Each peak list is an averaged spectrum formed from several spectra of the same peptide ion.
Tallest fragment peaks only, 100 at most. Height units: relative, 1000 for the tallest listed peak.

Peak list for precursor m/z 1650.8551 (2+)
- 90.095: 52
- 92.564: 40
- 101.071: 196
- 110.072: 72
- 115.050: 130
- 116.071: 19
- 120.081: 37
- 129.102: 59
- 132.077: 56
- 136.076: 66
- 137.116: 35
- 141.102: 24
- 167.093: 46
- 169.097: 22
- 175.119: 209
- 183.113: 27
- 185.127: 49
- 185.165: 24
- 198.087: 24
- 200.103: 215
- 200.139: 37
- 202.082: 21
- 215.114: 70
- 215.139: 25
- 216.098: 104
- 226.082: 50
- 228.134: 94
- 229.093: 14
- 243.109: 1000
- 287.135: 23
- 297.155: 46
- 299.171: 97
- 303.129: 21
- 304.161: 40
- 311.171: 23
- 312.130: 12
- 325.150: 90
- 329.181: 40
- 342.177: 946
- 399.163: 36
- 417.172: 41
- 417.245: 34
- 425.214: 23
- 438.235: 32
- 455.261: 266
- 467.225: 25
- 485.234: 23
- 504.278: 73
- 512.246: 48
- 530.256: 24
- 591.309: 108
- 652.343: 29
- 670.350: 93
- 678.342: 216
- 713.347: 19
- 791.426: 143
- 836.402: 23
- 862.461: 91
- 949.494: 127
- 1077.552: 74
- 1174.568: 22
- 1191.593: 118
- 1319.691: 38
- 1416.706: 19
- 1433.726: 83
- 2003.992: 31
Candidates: {"(+42.01)-AQ(+0.98)VINTNSLSLITQNNINKNQSALSSSIER": "95%"}
PTMs: acetylation on the N-terminus and deamidation on Q2; Molecular formula: C137H234N42O52; Calculated monoisotopic mass: 3299.6957 Da; Share of listed intensity explained: 69%; Bond coverage: 14 of 29; Organism: Escherichia coli; Order taken from the database: A1-I12, T13-I17
Fragment annotation:
| m/z | ion |
|---|---|
| 175.12 | y1 |
| 304.16 | y2 |
| 417.25 | y3 |
| 504.28 | y4 |
| 591.31 | y5 |
| 678.34 | y6 |
| 791.43 | y7 |
| 862.46 | y8 |
| 949.49 | y9 |
| 1077.55 | y10 |
| 1191.59 | y11 |
| 1319.69 | y12 |
| 1433.73 | y13 |
| 2003.99 | y18 |
| 287.14 | y2-NH3 |
| 1174.57 | y11-NH3 |
| 1416.71 | y13-NH3 |
| 185.13 | internal-AL |
| 198.09 | internal-NT-H2O |
| 200.14 | internal-IN-CO |
| 202.08 | internal-NS |
| 215.11 | internal-QN-CO |
| 215.14 | internal-IT |
| 216.10 | internal-NT |
| 228.13 | internal-IN |
| 229.09 | internal-NN |
| 243.11 | internal-QN |
| 303.13 | internal-TNS |
| 311.17 | internal-INT-H2O |
| 329.18 | internal-INT |
| 342.18 | internal-NNI |
| 417.17 | internal-NTNS |
| 101.07 | imm. Q |

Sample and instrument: Species of origin: Escherichia coli. Note that fragmentation was by HCD.